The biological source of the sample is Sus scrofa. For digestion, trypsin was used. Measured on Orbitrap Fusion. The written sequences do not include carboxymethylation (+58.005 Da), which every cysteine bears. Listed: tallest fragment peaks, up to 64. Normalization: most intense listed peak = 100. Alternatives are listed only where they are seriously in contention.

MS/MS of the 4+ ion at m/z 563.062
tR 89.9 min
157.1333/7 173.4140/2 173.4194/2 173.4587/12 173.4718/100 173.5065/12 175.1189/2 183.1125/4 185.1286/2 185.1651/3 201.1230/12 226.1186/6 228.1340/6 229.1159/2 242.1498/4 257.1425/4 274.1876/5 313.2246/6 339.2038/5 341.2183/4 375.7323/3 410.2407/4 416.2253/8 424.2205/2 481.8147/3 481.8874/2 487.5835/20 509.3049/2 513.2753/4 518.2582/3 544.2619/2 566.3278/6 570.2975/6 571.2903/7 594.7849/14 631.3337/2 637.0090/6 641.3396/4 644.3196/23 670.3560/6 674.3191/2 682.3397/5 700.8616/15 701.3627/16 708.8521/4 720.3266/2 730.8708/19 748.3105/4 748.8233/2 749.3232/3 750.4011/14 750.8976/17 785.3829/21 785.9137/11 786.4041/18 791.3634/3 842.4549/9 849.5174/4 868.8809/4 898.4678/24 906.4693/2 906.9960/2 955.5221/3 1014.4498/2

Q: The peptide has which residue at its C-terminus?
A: The residue is arginine (R).

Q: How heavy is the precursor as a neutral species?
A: The calculation (m/z − 1.00728) × 4 returns 2248.219 Da.

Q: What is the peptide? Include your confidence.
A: ALGVPQIAVLVTNRPSDDEVR
How sure: 99%

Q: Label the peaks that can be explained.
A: 157.1333 a2 | 175.1189 y1 | 185.1286 b2 | 242.1498 b3 | 274.1876 y2 | 313.2246 a4 | 339.2038 PQI internal | 341.2183 b4 | 410.2407 PQIA internal | 509.3049 PQIAV internal | 518.2582 y4 | 544.2619 y9 2+ | 566.3278 b6 | 594.7849 y10 2+ | 637.0090 y17 3+ | 644.3196 y11 2+ | 700.8616 y12 2+ | 701.3627 y12 2+ isotope | 750.4011 y13 2+ | 750.8976 y13 2+ isotope | 785.9137 y14 2+ | 842.4549 y15 2+ | 849.5174 b9

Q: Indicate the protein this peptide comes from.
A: Collagen alpha-5(VI) chain (COL6A5, A0A8D1H7U8), residues 330 to 350; the same sequence is also encoded elsewhere (other genes: 12).

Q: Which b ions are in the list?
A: b2, b3, b4, b6 and b9.

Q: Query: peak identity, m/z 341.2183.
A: The signal at m/z 341.2183 is annotated b4: the first 4 residues (ALGV), charge 1+.

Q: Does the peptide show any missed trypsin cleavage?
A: Zero missed sites.